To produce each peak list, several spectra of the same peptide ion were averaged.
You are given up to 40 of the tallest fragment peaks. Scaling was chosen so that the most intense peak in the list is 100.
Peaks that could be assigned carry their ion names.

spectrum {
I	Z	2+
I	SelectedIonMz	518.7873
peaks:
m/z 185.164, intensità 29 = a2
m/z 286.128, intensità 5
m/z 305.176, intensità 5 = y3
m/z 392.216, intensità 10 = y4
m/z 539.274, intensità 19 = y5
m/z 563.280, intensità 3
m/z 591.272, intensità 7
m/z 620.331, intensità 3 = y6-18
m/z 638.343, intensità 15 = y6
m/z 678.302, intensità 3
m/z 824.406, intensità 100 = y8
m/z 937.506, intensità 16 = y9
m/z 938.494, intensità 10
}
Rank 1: VIGEVFSASK (confidence 99%)
PTMs: none
Molecular formula: C47H77N11O15
Calculated mass: 1035.5601 Da
Matched intensity: 87%
Stretches of unproven order: G3-E4, A8-K10

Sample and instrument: Organism: Zea mays. Fragmentation mode: CID.